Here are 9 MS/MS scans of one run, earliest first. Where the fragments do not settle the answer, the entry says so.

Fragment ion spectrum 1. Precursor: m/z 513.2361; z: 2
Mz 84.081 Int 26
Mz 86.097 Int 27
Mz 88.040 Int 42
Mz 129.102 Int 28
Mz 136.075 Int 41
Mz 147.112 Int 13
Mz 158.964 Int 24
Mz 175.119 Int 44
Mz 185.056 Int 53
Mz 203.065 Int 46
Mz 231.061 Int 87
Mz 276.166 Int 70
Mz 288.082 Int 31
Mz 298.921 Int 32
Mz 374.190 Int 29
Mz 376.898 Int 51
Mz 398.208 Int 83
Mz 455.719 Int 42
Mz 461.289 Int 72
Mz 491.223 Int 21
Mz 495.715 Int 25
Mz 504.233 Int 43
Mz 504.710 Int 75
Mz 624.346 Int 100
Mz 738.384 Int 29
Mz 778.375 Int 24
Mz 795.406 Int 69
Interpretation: DDGNYK(+57.02)TR
Probability correct: 90%
Chemical formula: C41H64N14O17
Calculated monoisotopic mass: 1024.4574 Da
Mass error: +0.3 ppm
Bond coverage: 7 of 7
Source protein: Green fluorescent protein (GFP, P42212)
Peak annotations: y1 at 175.119; y2 at 276.166; y3 at 461.289; y4 at 624.346; y5 at 738.384; y6 at 795.406; y6^2 at 398.208; y7^2 at 455.719; b2 at 231.061; b3 at 288.082; y6-17 at 778.375; a1 at 88.040; a2 at 203.065; p-18^2 at 504.233; immonium Y at 136.075

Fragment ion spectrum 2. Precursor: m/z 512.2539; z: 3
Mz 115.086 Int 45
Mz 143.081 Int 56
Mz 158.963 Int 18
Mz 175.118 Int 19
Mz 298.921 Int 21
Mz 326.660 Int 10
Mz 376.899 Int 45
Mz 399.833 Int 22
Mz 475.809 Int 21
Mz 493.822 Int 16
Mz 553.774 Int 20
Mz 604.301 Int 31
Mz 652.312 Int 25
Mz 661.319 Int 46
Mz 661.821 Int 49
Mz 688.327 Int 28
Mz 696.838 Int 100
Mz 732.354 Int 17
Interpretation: AAANTNRPSPGGHER
Probability correct: 99%
Chemical formula: C61H99N25O22
Calculated monoisotopic mass: 1533.7396 Da
Mass error: +0.1 ppm
Bond coverage: 7 of 14
Source protein: Nuclear protein 1 (NUPR1, O60356)
Specificity: one end was not made by the enzyme
Peak annotations: y1 at 175.118; y6 at 652.312; y6^2 at 326.660; y10^2 at 553.774; y11^2 at 604.301; y12^2 at 661.319; y13^2 at 696.838; y14^2 at 732.354; b2 at 143.081; y13-17^2 at 688.327; a2 at 115.086; y12^2 isotope at 661.821

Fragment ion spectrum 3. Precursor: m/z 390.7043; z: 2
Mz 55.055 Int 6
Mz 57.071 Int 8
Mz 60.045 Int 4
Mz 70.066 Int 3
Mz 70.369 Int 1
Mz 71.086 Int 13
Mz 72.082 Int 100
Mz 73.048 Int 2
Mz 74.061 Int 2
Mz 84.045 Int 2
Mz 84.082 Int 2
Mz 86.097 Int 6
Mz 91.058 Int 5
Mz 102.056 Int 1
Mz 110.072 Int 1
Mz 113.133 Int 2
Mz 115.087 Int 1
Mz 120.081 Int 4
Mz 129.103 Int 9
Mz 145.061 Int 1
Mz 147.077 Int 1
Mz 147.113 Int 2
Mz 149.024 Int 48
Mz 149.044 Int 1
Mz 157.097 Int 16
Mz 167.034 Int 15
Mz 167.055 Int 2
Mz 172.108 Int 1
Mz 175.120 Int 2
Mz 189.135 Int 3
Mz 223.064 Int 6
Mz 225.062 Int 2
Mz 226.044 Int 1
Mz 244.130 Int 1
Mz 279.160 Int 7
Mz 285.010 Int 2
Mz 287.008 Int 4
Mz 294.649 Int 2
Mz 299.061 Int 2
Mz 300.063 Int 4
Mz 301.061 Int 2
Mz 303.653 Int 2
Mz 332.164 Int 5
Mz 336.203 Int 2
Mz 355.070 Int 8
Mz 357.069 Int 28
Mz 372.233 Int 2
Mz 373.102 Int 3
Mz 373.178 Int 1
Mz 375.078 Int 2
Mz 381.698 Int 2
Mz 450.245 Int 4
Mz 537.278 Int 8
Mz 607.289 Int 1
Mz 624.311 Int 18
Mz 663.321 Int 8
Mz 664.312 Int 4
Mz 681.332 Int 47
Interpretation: VGSSNFR(+14.02)
Probability correct: 90%
Chemical formula: C33H53N11O11
Calculated monoisotopic mass: 779.3926 Da
Mass error: +1.8 ppm
Bond coverage: 6 of 6
Source protein: Keratin, type II cytoskeletal 8 (KRT8, P05787)
Peak annotations: y1 at 189.135; y2 at 336.203; y3 at 450.245; y4 at 537.278; y5 at 624.311; y6 at 681.332; b2 at 157.097; b3 at 244.130; y1-17 at 172.108; y5-17 at 607.289; y5-18^2 at 303.653; y6-18 at 663.321; y6-17 at 664.312; y6-18^2 at 332.164; a2 at 129.103; p-18^2 at 381.698; GS internal at 145.061; immonium S at 60.045; immonium V at 72.082; immonium F at 120.081

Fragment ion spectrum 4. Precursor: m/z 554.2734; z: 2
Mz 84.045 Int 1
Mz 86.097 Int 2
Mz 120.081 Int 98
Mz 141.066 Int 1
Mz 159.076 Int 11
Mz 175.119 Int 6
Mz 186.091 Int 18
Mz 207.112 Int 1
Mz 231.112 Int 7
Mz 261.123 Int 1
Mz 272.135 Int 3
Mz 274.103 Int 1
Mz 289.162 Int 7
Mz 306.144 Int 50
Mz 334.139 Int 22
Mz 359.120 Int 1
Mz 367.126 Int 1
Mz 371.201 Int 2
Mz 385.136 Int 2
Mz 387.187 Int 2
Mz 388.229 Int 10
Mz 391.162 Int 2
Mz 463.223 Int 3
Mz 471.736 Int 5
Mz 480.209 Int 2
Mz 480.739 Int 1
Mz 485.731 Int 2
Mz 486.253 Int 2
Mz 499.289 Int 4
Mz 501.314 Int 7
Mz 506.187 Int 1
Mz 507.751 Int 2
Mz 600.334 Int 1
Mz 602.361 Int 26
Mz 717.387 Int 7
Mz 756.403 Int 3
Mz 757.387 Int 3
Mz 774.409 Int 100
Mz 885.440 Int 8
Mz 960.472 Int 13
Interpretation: FE(+57.02)GDTLVNR
Probability correct: 90%
Chemical formula: C47H74N14O17
Calculated monoisotopic mass: 1106.5356 Da
Mass error: -3.1 ppm
Bond coverage: 8 of 8
Source protein: Green fluorescent protein (GFP, P42212)
Peak annotations: y1 at 175.119; y2 at 289.162; y3 at 388.229; y4 at 501.314; y5 at 602.361; y6 at 717.387; y7 at 774.409; y8 at 960.472; y8^2 at 480.739; b2 at 334.139; b3 at 391.162; b4 at 506.187; y2-17 at 272.135; y3-17 at 371.201; y7-18 at 756.403; y7-17 at 757.387; y8-18^2 at 471.736; a2 at 306.144; GDT internal at 274.103; E(+57.02)GD internal at 359.120; GDTL internal at 387.187; immonium L/I at 86.097; immonium F at 120.081

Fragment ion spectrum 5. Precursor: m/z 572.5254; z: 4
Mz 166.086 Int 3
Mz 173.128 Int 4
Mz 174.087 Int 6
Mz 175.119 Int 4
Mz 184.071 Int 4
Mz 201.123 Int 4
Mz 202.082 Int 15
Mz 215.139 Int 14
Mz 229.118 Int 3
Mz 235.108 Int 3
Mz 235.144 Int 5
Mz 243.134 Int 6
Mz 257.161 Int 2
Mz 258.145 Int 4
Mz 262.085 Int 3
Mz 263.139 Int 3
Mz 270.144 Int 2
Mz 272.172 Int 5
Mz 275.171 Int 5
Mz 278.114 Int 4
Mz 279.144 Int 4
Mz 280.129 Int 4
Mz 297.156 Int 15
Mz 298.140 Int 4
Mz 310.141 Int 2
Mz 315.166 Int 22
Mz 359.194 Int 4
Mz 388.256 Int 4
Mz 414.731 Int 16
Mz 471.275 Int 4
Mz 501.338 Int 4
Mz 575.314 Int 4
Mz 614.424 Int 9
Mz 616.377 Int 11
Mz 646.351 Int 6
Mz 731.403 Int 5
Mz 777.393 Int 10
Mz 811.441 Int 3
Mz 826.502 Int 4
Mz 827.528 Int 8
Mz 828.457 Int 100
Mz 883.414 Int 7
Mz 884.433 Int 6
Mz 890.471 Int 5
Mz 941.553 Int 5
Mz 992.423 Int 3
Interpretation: LEYNYNSHNVYIMAD(+57.02)KQK
Probability correct: 25%
Also possible: LEYNYNSHNVYIMADK(+57.02)QK (prob. 15%)
Peak annotations (first sequence): y2 at 275.171; y4 at 575.314; y5 at 646.351; y6 at 777.393; y7 at 890.471; y14^2 at 884.433; b2 at 243.134; y2-18 at 257.161; y2-17 at 258.145; y5-17^2 at 315.166; a2 at 215.139

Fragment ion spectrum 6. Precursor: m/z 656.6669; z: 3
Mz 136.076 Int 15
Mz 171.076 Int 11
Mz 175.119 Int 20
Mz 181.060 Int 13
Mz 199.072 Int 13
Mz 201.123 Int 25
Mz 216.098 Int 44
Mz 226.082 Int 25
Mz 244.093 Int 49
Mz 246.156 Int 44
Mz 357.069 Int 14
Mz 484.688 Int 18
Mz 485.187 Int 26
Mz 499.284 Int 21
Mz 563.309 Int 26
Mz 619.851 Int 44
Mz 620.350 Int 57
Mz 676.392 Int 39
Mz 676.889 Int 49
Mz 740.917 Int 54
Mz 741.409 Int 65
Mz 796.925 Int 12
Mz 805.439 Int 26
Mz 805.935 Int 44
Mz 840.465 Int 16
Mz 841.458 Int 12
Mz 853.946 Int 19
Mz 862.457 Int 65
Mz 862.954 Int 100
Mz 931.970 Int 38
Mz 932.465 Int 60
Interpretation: NENEEILERPAQLAN(+0.98)AR
Probability correct: 85%
Chemical formula: C81H134N26O31
Calculated monoisotopic mass: 1966.9708 Da
Mass error: +4.1 ppm
Bond coverage: 9 of 16
Source protein: LIM domain and actin-binding protein 1 (LIMA1, Q9UHB6)
Peak annotations: y1 at 175.119; y2 at 246.156; y8 at 841.458; y9^2 at 499.284; y11^2 at 620.350; y12^2 at 676.889; y13^2 at 741.409; y14^2 at 805.935; y15^2 at 862.954; b2 at 244.093; y14-18^2 at 796.925; y15-18^2 at 853.946; b2-18 at 226.082; a2 at 216.098

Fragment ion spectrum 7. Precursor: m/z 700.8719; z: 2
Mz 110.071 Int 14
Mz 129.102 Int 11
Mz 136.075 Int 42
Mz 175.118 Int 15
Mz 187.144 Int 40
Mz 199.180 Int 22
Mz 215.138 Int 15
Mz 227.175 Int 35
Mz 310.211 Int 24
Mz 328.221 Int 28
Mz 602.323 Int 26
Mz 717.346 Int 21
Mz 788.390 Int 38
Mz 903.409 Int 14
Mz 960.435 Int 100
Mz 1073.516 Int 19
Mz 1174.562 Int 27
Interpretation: LLTIGDAN(+0.98)GEIQR
Probability correct: 99%
Chemical formula: C59H101N17O22
Calculated monoisotopic mass: 1399.7307 Da
Mass error: -1.0 ppm
Bond coverage: 8 of 12
Source protein: Histone-arginine methyltransferase CARM1 (CARM1, Q86X55)
Peak annotations: y1 at 175.118; y5 at 602.323; y6 at 717.346; y7 at 788.390; y8 at 903.409; y9 at 960.435; y10 at 1073.516; y11 at 1174.562; b2 at 227.175; b3 at 328.221; b3-18 at 310.211; a2 at 199.180; LT-28 internal at 187.144; LT internal at 215.138

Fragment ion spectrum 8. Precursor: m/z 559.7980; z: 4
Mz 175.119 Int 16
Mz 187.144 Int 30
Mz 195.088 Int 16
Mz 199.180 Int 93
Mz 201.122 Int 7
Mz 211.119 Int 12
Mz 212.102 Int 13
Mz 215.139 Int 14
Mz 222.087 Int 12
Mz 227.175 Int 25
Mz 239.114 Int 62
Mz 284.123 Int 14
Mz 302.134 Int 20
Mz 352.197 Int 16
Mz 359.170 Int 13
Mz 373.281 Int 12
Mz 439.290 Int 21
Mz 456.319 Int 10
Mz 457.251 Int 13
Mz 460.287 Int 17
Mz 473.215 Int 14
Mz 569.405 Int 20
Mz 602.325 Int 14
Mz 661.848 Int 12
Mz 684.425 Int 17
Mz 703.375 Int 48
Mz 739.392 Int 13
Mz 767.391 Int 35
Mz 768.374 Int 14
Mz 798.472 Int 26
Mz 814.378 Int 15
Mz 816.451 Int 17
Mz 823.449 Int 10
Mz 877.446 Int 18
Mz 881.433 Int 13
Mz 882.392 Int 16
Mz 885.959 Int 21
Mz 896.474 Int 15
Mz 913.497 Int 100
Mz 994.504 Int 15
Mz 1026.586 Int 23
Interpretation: GNNAFRVYRMLPLSERPSK at M+1
Probability correct: 30%
Peak annotations: y6 at 703.375; y6^2 at 352.197; y7 at 816.451; y8 at 913.497; y8^2 at 457.251; y9 at 1026.586; b11^2 at 661.848; y8-17 at 896.474

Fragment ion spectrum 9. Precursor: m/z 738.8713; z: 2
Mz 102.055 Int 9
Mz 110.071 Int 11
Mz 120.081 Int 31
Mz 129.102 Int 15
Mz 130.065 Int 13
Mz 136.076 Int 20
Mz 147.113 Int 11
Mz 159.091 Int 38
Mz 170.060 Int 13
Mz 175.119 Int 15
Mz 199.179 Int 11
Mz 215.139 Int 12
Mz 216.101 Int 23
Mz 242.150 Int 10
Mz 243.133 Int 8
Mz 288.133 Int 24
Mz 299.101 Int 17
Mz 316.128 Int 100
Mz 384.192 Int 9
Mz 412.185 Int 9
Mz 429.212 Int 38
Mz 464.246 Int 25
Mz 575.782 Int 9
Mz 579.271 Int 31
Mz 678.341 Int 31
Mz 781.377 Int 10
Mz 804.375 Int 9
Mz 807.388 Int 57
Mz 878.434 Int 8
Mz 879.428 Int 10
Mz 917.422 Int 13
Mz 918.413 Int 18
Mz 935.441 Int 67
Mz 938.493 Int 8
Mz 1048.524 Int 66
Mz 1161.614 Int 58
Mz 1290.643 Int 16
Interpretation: WELLQQ(+0.98)VDTSTR
Probability correct: 99%
Chemical formula: C64H101N17O23
Calculated monoisotopic mass: 1475.7256 Da
Mass error: +1.6 ppm
Bond coverage: 9 of 11
Source protein: Keratin, type II cytoskeletal 1 (KRT1, P04264)
Peak annotations: y1 at 175.119; y4 at 464.246; y5 at 579.271; y6 at 678.341; y7 at 807.388; y8 at 935.441; y9 at 1048.524; y10 at 1161.614; y11 at 1290.643; b2 at 316.128; b3 at 429.212; y8-18 at 917.422; y8-17 at 918.413; a2 at 288.133; EL-28 internal at 215.139; LQ internal at 242.150; EL internal at 243.133; immonium E at 102.055; immonium W at 159.091

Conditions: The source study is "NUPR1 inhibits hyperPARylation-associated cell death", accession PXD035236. The sample was obtained from Homo sapiens. Conditions of this sample: strain: MiaPaCa-2; material: cell lysate immunoprecipitate; genotype: GFP-NUPR1 overexpression; treatment: control (complete DMEM); time: 24 h; extract: anti-GFP immunoprecipitation (GFP-Trap). The peptides result from digestion with trypsin. Peptides were fragmented with HCD and the spectra were recorded on Q Exactive Plus.